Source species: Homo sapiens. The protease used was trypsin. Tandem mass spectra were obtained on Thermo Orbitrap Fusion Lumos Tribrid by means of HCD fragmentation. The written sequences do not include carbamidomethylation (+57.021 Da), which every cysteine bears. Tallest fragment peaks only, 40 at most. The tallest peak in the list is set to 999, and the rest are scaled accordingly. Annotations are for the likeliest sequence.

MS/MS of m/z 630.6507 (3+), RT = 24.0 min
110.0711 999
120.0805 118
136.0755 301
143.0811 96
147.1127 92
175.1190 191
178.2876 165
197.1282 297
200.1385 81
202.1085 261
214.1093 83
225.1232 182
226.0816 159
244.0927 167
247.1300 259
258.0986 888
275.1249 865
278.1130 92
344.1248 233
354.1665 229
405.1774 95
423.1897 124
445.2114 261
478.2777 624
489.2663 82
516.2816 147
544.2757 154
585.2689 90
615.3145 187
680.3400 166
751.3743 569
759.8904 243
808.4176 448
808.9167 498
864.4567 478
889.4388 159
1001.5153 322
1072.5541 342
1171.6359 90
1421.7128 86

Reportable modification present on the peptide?
No, none.

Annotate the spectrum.
y1 (175.12); y4 (478.28); y6 (680.34); y7 (751.37); y8 (864.46); y9 (1001.52); y10 (1072.55); y11 (1171.64); y13 (1421.71); y14^2 (759.89); y15^2 (808.42); b2 (275.12); b8 (889.44); b3-18 (354.17); a2 (247.13); PPSY internal (445.21); PPSYV internal (544.28); PPSYVA internal (615.31); imm. H (110.07); imm. F (120.08); imm. Y (136.08); y15^2+i (808.92)

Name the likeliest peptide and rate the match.
HHPPSYVAHLASDFGVR (confidence 99%)

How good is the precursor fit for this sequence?
With a calculated m/z of 630.6517, the error comes to -1.6 ppm.